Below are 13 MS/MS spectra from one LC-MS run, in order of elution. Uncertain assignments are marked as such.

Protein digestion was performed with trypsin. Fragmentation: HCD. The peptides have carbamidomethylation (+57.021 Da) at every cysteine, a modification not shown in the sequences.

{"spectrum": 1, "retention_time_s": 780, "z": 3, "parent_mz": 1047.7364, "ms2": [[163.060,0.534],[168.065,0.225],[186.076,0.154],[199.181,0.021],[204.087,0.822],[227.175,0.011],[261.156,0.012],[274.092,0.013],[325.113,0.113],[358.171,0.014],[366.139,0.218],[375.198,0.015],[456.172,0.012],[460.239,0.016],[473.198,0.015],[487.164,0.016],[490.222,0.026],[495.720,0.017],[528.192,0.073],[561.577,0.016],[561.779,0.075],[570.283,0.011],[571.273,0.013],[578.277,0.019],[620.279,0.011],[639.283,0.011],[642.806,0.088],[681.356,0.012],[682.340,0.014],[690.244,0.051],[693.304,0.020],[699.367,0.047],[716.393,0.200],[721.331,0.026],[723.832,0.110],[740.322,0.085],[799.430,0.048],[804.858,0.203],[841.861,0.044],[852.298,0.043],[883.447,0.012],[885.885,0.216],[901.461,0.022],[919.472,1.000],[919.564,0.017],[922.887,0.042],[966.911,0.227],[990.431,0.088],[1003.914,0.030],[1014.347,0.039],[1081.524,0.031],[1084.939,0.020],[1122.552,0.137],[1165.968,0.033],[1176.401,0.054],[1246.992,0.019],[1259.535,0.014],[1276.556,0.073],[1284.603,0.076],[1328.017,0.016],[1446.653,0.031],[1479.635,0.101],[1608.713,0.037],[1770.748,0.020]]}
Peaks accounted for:
168.065 → oxonium HexNAc-2H2O
186.076 → oxonium HexNAc-H2O
204.087 → oxonium HexNAc
366.139 → oxonium HexHexNAc
495.720 → y10++
528.192 → oxonium Hex2HexNAc
561.577 → Y2+++
620.279 → y6
639.283 → b7-H2O
721.331 → y7
740.322 → Y1++
841.861 → Y2++
922.887 → Y3++
990.431 → y10
1003.914 → Y4++
1084.939 → Y5++
1276.556 → Y0
1479.635 → Y1
Candidate: N[+1864.6342]ATPGDTGAGCQK, 90%
Molecular formula: C119H197N19O76S

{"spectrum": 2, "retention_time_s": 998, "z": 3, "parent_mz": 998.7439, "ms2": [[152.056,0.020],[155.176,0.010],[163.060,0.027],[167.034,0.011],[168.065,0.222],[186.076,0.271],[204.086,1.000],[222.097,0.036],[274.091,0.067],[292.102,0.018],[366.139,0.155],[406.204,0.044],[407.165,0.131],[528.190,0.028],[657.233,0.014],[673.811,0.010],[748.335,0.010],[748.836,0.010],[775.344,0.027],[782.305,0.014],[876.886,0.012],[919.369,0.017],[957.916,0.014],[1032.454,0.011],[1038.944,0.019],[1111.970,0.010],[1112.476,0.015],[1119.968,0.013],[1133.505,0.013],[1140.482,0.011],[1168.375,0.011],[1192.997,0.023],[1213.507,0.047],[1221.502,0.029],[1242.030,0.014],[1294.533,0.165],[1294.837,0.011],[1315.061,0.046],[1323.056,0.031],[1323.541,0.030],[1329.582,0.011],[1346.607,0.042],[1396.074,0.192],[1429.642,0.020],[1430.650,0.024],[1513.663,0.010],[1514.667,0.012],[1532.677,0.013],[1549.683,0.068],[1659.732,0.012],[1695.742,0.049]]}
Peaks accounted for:
168.065 → oxonium HexNAc-2H2O
186.076 → oxonium HexNAc-H2O
204.086 → oxonium HexNAc
366.139 → oxonium HexHexNAc
406.204 → y4
528.190 → oxonium Hex2HexNAc
673.811 → Y0++
775.344 → Y1++
782.305 → y7
876.886 → Y2++
919.369 → y8
957.916 → Y3++
1032.454 → y9
1038.944 → Y4++
1119.968 → Y5++
1133.505 → y10
1346.607 → Y0
1549.683 → Y1
1695.742 → Y1+Fuc
Candidate: NVTLHCTDGSSR with an N-glycan of about 1648 Da, composition not settled, 90%

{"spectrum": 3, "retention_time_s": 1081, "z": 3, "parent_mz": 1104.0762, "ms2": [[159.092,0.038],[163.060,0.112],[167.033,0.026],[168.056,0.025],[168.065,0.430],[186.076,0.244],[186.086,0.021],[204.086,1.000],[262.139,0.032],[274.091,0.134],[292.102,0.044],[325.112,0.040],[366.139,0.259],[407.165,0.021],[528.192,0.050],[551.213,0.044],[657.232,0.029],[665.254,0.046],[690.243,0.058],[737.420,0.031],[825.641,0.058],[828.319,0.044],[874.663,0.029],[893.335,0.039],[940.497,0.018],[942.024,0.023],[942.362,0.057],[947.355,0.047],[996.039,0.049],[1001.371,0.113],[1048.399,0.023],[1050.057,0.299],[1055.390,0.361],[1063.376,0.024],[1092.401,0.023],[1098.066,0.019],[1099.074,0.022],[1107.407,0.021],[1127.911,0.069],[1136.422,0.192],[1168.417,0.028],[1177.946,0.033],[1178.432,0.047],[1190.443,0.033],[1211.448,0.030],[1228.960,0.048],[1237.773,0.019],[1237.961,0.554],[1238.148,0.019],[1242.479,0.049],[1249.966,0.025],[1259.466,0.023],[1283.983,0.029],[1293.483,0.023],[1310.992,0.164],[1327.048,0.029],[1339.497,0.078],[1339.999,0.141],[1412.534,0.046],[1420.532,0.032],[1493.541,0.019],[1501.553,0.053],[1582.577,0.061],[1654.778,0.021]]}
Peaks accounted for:
159.092 → imm W
168.065 → oxonium HexNAc-2H2O
186.076 → oxonium HexNAc-H2O
186.086 → internal GQ
204.086 → oxonium HexNAc
262.139 → y2
366.139 → oxonium HexHexNAc
528.192 → oxonium Hex2HexNAc
551.213 → y4
665.254 → y5
825.641 → Y1+++
828.319 → y6
893.335 → Y2+++
942.024 → Y2+Fuc+++
942.362 → Y2+Fuc+++ isotope
947.355 → Y3+++
1001.371 → Y4+++
1048.399 → y8
1055.390 → Y5+++
1063.376 → b17++
1136.422 → Y0++
1237.961 → Y1++
1242.479 → y10
1310.992 → Y1+Fuc++
1339.497 → Y2++
1339.999 → Y2++ isotope
1412.534 → Y2+Fuc++
1420.532 → Y3++
1501.553 → Y4++
1582.577 → Y5++
Candidate: WGQNCSCHHGGYYNCEDK, glycosylated (about 1038 Da of glycan, composition uncertain), 90%

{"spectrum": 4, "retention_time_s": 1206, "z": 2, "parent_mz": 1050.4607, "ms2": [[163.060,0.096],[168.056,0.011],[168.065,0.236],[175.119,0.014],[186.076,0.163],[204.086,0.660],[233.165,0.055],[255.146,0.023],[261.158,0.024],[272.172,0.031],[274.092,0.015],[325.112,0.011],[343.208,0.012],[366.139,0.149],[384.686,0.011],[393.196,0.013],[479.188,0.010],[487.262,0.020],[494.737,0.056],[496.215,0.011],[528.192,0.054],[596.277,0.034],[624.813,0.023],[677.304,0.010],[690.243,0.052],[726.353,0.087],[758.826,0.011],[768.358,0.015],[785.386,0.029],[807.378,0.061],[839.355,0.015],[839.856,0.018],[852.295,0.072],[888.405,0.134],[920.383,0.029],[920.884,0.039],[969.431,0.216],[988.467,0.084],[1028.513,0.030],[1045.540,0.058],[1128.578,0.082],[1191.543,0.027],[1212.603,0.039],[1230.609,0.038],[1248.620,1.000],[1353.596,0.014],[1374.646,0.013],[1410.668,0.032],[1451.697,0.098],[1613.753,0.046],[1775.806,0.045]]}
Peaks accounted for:
168.065 → oxonium HexNAc-2H2O
175.119 → y1
186.076 → oxonium HexNAc-H2O
204.086 → oxonium HexNAc
233.165 → a2
255.146 → y2-NH3
261.158 → b2
272.172 → y2
343.208 → y3
366.139 → oxonium HexHexNAc
384.686 → y8-NH3++
393.196 → y8++
487.262 → y5
528.192 → oxonium Hex2HexNAc
624.813 → Y1++
726.353 → Y2++
768.358 → y8-NH3
785.386 → y8
807.378 → Y3++
888.405 → Y4++
969.431 → Y5++
1045.540 → Y0
1248.620 → Y1
1451.697 → Y2
1613.753 → Y3
1775.806 → Y4
Candidate: FLPSN[+1054.3700]GSAPR, 90%
Molecular formula: C86H138N16O44

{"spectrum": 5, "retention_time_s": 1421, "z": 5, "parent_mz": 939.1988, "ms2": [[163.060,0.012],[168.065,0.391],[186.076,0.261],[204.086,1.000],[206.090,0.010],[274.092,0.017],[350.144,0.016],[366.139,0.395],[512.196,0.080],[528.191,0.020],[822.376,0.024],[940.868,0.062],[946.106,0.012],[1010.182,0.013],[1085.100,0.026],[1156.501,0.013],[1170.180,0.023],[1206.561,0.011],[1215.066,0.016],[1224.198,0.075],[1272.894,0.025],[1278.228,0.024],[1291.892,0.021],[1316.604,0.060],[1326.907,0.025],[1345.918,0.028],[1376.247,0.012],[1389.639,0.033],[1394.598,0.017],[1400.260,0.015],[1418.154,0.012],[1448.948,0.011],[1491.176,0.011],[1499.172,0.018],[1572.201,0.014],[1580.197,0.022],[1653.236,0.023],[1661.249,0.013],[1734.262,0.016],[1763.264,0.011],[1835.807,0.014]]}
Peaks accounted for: -
Candidate: no peptide assigned

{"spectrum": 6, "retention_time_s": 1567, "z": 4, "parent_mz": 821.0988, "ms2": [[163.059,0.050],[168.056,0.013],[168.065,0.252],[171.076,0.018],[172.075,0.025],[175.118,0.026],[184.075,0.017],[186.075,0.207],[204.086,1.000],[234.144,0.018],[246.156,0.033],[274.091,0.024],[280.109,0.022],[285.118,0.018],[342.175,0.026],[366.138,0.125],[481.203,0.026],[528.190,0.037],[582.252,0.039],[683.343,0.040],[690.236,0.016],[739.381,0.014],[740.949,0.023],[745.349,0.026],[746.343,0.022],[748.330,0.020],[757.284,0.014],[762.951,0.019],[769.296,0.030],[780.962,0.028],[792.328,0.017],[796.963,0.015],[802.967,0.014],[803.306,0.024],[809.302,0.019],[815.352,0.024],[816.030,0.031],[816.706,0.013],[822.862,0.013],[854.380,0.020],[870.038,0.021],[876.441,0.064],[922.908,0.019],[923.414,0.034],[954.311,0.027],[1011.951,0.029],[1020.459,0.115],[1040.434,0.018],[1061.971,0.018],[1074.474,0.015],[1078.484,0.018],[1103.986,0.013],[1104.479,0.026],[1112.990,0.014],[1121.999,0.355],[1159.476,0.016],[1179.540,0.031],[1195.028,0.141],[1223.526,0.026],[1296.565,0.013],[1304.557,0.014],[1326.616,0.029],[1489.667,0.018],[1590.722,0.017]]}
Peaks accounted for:
168.065 → oxonium HexNAc-2H2O
175.118 → y1
186.075 → oxonium HexNAc-H2O
204.086 → oxonium HexNAc
246.156 → y2
285.118 → b3-H2O
366.138 → oxonium HexHexNAc
528.190 → oxonium Hex2HexNAc
739.381 → y7
745.349 → y13++
748.330 → Y1+++
816.030 → Y2+++
870.038 → Y3+++
876.441 → y8
1020.459 → Y0++
1078.484 → y10
1121.999 → Y1++
1179.540 → y11
1195.028 → Y1+Fuc++
1223.526 → Y2++
1296.565 → Y2+Fuc++
1304.557 → Y3++
1326.616 → y12
1489.667 → y13
1590.722 → y14
Candidate: N[+1241.4545]STFTYFTSDHGGHLEAR, 90%
Molecular formula: C137H205N29O64

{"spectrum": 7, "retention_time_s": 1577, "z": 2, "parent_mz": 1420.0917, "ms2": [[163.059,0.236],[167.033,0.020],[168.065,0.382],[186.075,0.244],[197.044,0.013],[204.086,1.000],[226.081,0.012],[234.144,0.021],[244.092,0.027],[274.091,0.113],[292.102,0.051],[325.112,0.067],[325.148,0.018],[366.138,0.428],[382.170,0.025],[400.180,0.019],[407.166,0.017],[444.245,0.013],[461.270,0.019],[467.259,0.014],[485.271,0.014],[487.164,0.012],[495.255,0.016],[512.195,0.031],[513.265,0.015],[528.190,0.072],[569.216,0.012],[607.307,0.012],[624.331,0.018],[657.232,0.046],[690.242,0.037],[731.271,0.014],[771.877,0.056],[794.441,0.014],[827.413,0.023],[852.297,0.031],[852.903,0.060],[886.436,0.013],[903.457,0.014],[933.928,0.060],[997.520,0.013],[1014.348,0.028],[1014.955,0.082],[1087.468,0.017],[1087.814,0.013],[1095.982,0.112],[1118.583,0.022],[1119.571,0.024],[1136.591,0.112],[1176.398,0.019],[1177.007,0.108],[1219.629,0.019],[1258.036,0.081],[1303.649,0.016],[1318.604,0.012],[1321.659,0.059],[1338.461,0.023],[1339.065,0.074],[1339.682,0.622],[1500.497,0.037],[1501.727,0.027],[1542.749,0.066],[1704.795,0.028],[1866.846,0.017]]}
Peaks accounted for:
168.065 → oxonium HexNAc-2H2O
186.075 → oxonium HexNAc-H2O
204.086 → oxonium HexNAc
226.081 → b2-H2O
234.144 → y2
244.092 → b2
325.148 → b3-H2O
366.138 → oxonium HexHexNAc
382.170 → b4-H2O
400.180 → b4
444.245 → y4-NH3
461.270 → y4
485.271 → a5
495.255 → b5-H2O
513.265 → b5
528.190 → oxonium Hex2HexNAc
607.307 → y5-NH3
624.331 → y5
771.877 → Y2++
794.441 → y7
852.903 → Y3++
886.436 → b8-NH3
903.457 → b8
933.928 → Y4++
1014.955 → Y5++
1136.591 → Y0
1339.682 → Y1
1542.749 → Y2
1704.795 → Y3
1866.846 → Y4
Candidate: ENVGIYNLSK, glycosylated (about 1703 Da of glycan, composition uncertain), 90%

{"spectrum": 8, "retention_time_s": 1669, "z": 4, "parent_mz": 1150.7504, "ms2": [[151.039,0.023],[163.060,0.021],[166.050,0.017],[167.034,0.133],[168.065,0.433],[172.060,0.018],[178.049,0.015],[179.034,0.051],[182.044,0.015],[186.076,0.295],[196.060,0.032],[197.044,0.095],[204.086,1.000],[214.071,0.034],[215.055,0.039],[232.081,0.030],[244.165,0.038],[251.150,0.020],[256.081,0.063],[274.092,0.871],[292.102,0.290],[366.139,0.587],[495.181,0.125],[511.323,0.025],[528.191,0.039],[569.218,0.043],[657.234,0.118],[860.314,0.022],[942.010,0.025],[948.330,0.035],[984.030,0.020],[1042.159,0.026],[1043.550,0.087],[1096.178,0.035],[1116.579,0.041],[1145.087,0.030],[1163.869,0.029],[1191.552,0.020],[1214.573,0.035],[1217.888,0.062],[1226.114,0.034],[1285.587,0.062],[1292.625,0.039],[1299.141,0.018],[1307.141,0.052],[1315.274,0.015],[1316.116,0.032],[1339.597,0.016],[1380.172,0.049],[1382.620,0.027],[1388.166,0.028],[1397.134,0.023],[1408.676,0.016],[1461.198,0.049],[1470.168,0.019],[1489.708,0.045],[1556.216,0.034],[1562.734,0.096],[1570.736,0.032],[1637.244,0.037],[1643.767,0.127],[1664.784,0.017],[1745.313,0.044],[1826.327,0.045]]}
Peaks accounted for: -
Candidate: no reliable match

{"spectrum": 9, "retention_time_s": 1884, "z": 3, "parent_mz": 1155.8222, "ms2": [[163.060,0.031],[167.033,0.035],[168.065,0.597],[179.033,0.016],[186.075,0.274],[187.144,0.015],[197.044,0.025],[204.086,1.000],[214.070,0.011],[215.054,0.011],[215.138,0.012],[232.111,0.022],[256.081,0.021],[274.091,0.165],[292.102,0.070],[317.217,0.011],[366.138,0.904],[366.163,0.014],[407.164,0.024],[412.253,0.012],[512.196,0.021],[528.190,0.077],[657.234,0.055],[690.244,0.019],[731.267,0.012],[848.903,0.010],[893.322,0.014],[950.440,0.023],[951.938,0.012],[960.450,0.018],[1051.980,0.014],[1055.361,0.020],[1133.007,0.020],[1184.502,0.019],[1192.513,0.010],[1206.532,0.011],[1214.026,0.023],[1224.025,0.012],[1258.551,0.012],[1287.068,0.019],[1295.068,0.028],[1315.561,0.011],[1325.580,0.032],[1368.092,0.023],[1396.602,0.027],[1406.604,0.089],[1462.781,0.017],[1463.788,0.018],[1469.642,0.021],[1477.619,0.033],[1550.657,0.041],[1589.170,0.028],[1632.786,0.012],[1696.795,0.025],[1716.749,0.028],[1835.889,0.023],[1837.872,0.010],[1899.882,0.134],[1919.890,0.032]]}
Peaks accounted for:
168.065 → oxonium HexNAc-2H2O
186.075 → oxonium HexNAc-H2O
187.144 → a2
204.086 → oxonium HexNAc
215.138 → b2
317.217 → y3
366.138 → oxonium HexHexNAc
412.253 → internal LLNA
512.196 → oxonium HexHexNAcFuc
528.190 → oxonium Hex2HexNAc
848.903 → Y0++
950.440 → Y1++
1051.980 → Y2++
1133.007 → Y3++
1184.502 → y10
1214.026 → Y4++
1295.068 → Y5++
1696.795 → Y0
1899.882 → Y1
Candidate: TLLNASCDNM[+15.9949]LMGIK with an N-glycan of about 1769 Da, composition not settled, 90%

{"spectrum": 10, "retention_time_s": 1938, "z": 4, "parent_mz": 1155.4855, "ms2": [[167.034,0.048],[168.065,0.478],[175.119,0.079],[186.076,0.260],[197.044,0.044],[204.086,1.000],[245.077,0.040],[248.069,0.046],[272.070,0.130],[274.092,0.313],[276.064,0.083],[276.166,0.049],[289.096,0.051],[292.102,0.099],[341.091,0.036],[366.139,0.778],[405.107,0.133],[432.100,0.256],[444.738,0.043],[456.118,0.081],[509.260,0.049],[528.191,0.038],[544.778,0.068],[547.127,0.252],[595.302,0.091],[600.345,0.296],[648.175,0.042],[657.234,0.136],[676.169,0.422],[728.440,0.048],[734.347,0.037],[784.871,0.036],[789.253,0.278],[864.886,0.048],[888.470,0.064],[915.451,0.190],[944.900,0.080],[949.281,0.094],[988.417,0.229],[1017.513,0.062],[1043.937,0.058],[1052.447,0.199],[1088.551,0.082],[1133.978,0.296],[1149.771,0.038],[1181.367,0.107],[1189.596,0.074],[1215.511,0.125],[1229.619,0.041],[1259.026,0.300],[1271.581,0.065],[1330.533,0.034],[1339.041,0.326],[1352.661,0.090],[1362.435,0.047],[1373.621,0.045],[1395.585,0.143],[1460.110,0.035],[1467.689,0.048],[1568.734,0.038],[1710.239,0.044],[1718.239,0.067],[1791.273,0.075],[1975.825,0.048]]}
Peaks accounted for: -
Candidate: unknown

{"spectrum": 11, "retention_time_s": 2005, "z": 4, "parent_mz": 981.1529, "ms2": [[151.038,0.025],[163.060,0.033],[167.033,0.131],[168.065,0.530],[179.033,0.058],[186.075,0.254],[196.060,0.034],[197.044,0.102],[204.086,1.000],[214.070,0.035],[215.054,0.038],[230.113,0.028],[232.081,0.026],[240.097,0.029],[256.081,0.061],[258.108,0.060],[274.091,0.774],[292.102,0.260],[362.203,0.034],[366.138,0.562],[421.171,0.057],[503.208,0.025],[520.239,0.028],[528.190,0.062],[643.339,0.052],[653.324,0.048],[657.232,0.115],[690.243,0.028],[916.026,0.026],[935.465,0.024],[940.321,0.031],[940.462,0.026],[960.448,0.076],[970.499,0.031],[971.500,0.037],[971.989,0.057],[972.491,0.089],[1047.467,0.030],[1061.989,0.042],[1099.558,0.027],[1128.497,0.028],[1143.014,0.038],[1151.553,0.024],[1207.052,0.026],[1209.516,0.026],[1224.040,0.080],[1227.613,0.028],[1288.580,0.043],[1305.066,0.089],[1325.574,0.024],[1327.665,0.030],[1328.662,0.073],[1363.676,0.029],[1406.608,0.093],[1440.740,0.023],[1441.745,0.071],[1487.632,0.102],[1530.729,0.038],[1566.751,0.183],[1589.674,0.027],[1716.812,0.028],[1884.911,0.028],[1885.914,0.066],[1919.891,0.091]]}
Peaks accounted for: -
Candidate: unassigned

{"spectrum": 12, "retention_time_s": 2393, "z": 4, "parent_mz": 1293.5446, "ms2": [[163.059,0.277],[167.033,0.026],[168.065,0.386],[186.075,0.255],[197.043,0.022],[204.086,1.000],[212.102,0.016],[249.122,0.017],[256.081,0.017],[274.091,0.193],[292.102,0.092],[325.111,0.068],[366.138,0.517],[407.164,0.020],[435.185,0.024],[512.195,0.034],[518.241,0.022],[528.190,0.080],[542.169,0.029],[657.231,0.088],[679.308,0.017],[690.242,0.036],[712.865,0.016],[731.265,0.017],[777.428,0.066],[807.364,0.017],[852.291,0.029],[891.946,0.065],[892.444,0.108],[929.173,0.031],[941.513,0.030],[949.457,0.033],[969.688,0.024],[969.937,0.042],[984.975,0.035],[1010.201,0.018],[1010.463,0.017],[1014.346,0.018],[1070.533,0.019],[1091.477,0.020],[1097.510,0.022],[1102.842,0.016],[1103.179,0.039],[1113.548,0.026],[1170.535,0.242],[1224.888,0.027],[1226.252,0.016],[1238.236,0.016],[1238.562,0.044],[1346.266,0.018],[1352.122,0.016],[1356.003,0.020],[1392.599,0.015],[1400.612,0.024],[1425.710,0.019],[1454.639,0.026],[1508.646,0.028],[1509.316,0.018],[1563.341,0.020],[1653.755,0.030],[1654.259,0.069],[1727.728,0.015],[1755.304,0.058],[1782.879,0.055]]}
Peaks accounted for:
168.065 → oxonium HexNAc-2H2O
186.075 → oxonium HexNAc-H2O
204.086 → oxonium HexNAc
212.102 → internal PN
249.122 → b2
366.138 → oxonium HexHexNAc
435.185 → b4
518.241 → internal PCFI
528.190 → oxonium Hex2HexNAc
679.308 → b6
712.865 → y12++
777.428 → y6
807.364 → b7
891.946 → y15++
892.444 → y15++ isotope
949.457 → y16++
984.975 → y17++
1102.842 → Y0+++
1103.179 → Y0+++ isotope
1113.548 → y20++
1170.535 → Y1+++
1238.236 → Y2+++
1238.562 → Y2+++ isotope
1346.266 → Y4+++
1653.755 → Y0++
1654.259 → Y0++ isotope
1755.304 → Y1++
1782.879 → y15
Candidate: FTADMLQNCSGLADPNFGFEEGKPCFIIK carrying about 1865 Da of N-glycan of unsettled composition, 90%

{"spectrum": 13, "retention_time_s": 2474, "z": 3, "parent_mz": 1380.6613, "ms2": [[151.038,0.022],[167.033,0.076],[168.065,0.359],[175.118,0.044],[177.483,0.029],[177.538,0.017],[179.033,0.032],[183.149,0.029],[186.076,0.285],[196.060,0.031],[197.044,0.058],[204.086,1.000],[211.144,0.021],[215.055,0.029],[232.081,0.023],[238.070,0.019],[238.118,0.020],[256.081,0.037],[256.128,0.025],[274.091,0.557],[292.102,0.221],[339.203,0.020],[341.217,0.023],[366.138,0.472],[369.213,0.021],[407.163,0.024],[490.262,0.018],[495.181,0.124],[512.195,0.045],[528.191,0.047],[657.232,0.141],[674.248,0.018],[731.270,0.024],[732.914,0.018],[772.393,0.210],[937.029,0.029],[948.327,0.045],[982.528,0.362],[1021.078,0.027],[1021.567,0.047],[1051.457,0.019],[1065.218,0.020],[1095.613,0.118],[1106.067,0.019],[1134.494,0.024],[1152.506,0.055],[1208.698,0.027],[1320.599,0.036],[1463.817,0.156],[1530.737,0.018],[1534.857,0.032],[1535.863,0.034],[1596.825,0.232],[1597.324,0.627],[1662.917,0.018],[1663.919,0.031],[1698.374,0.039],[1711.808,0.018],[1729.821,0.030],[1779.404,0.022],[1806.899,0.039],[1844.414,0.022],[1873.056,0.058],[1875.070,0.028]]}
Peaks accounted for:
168.065 → oxonium HexNAc-2H2O
175.118 → y1
183.149 → internal PI-CO
186.076 → oxonium HexNAc-H2O
204.086 → oxonium HexNAc
211.144 → internal PI
238.118 → internal APS-H2O
256.128 → internal APS
274.091 → oxonium NeuAc-H2O
292.102 → oxonium NeuAc
339.203 → internal PIQ
366.138 → oxonium HexHexNAc
369.213 → internal PSAI
490.262 → y4
657.232 → oxonium HexHexNAcNeuAc
772.393 → y7
937.029 → y18++
982.528 → y9
1021.078 → y20++
1051.457 → b9
1095.613 → y10
1134.494 → b10-H2O
1152.506 → b10
1208.698 → y11
1320.599 → b12
1463.817 → y14
1530.737 → b14
1534.857 → y15
1535.863 → y15 isotope
1596.825 → Y0++
1597.324 → Y0++ isotope
1662.917 → y16
1663.919 → y16 isotope
1698.374 → Y1++
1711.808 → b16-H2O
1729.821 → b16
1873.056 → y18
Candidate: IEETTM[+15.9949]TTQTPAPIQAPSAILPLPGQSVER + O-linked sugar of composition HexNAc1Hex1NeuAc2 (+947.323 Da) (site open), 90%